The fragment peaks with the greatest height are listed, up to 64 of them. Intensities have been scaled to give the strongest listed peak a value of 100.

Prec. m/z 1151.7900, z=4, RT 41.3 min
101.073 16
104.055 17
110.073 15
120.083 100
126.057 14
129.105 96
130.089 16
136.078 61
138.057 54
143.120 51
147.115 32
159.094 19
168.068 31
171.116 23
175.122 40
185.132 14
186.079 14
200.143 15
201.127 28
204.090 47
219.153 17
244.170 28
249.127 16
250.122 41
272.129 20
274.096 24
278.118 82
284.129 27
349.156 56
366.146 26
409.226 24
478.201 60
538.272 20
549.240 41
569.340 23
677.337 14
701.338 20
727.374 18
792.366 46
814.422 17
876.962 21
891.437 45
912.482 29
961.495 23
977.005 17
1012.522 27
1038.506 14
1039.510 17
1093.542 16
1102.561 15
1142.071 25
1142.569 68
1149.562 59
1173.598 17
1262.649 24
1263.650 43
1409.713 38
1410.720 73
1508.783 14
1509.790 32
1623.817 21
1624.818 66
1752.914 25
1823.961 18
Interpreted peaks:
  175.122 y1
  409.226 y3
  538.272 y4
  701.338 y5
  814.422 y6
  961.495 y7
  1149.562 y9
  1262.649 y10
  1409.713 y11
  1508.783 y12
  1623.817 y13
  1142.071 y19-H2O++
  272.129 int(AEA)
  284.129 int(PAD)
  104.055 imm(M)
  120.083 imm(F)
  136.078 imm(Y)
  1142.569 y19-H2O++ isotope
Top candidate: EMPADLPSLAADFVESKDVC[Carbamidomethyl]KN[Deamidated]YAEAKDVFLGMFLYEYAR (about even, 45%); else EMPADLPSLAADFVESKDVC[Carbamidomethyl]KNYAEAKDVFLGMFLYEYAR via the M+1 peak (about even, 40%)
Either deamidation, or the instrument picked a heavier isotope.
Source protein: Albumin (ALB, P02768) | Position in protein: 321-360 | Species: Homo sapiens | Precursor neutral mass: 4603.131 Da

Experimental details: The sample under study is from Homo sapiens. The sample: material: blood plasma; clinical group: obesity; extract: undepleted plasma digest. Fragmentation mode: HCD.